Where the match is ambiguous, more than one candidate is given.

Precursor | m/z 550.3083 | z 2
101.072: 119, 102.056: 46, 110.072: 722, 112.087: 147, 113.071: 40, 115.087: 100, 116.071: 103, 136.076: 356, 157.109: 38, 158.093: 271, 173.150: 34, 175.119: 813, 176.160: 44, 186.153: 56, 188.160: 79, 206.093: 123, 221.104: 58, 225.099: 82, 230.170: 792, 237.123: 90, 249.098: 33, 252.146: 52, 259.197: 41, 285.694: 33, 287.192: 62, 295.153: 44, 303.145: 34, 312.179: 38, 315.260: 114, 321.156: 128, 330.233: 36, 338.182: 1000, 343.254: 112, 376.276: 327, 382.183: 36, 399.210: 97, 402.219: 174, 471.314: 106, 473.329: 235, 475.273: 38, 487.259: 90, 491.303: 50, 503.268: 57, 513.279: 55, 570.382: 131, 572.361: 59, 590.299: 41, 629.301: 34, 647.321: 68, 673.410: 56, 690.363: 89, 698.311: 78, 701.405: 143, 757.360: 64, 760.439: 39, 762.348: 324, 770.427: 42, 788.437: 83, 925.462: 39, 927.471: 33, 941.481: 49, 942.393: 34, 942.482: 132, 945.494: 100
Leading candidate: (tmt)-IQTESHR (99%)
Modified residues: a TMT 6/10/11-plex tag on the N-terminus; Source protein: LEM domain-containing protein 2 (Lemd2, Q6DVA0); Observed mass: 1098.602 Da; Order not fixed by the main ion series: none
Interpreted peaks:
101.072: 119 immonium Q, 102.056: 46 immonium E, 110.072: 722 immonium H, 112.087: 147 immonium R-NH3, 113.071: 40 unassigned, 115.087: 100 unassigned, 116.071: 103 unassigned, 136.076: 356 unassigned, 157.109: 38 y1-H2O, 158.093: 271 y1-NH3, 173.150: 34 unassigned, 175.119: 813 y1, 176.160: 44 unassigned, 186.153: 56 unassigned, 188.160: 79 unassigned, 206.093: 123 unassigned, 221.104: 58 unassigned, 225.099: 82 unassigned, 230.170: 792 cleaved tag, 237.123: 90 unassigned, 249.098: 33 unassigned, 252.146: 52 unassigned, 259.197: 41 unassigned, 285.694: 33 unassigned, 287.192: 62 unassigned, 295.153: 44 y2-NH3, 303.145: 34 unassigned, 312.179: 38 y2, 315.260: 114 a1, 321.156: 128 unassigned, 330.233: 36 unassigned, 338.182: 1000 unassigned, 343.254: 112 b1, 376.276: 327 unassigned, 382.183: 36 y3-NH3, 399.210: 97 y3, 402.219: 174 unassigned, 471.314: 106 b2, 473.329: 235 unassigned, 475.273: 38 unassigned, 487.259: 90 unassigned, 491.303: 50 unassigned, 503.268: 57 unassigned, 513.279: 55 unassigned, 570.382: 131 unassigned, 572.361: 59 b3, 590.299: 41 unassigned, 629.301: 34 y5, 647.321: 68 unassigned, 673.410: 56 a4, 690.363: 89 unassigned, 698.311: 78 unassigned, 701.405: 143 b4, 757.360: 64 y6, 760.439: 39 a5, 762.348: 324 unassigned, 770.427: 42 b5-H2O, 788.437: 83 b5, 925.462: 39 unassigned, 927.471: 33 unassigned, 941.481: 49 unassigned, 942.393: 34 unassigned, 942.482: 132 unassigned, 945.494: 100 unassigned
Likely co-fragmented peptide: (tmt)-GDTSGDYR (2+), giving y2 338.18, b2 402.22, b3 503.27, b4 590.30, b5 647.32, y6 698.31, b6 762.35

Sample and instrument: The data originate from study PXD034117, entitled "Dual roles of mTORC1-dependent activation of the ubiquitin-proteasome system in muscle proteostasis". Source species: Mus musculus. Protease: trypsin. MS instrument: Q Exactive HF.